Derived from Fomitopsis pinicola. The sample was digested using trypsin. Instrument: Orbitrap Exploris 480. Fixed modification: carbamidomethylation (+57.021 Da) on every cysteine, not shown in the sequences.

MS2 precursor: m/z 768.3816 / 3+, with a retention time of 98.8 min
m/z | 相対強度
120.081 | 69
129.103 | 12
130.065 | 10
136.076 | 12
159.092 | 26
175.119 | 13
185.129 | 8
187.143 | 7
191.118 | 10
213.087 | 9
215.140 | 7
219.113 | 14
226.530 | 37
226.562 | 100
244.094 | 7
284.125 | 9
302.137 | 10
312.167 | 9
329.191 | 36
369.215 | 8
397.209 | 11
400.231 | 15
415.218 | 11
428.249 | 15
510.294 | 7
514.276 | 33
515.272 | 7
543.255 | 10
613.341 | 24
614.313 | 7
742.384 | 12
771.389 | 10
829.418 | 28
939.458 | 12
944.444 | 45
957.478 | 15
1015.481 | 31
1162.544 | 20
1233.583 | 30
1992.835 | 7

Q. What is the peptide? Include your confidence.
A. ETALIDQWIAFADSEVNAPGR 99%

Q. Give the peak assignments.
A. 175.119 y1; 329.191 y3; 400.231 y4; 514.276 y5; 613.341 y6; 742.384 y7; 829.418 y8; 944.444 y9; 1015.481 y10; 1162.544 y11; 1233.583 y12; 302.137 b3; 415.218 b4; 771.389 b7; 957.478 b8; 312.167 y3-NH3; 213.087 b2-H2O; 284.125 b3-H2O; 397.209 b4-H2O; 510.294 b5-H2O; 939.458 b8-H2O; 185.129 int AL; 191.118 int AF-CO; 219.113 int AF; 244.094 int DQ; 543.255 int IDQW; 120.081 imm. F; 159.092 imm. W

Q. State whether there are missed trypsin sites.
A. None.

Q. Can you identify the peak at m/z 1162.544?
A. m/z 1162.544 is due to y11, that is, the last 11 residues (FADSEVNAPGR), charge 1+.

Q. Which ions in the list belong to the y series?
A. y1, y3, y4, y5, y6, y7, y8, y9, y10, y11 and y12.

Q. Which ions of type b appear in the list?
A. b3, b4, b7 and b8.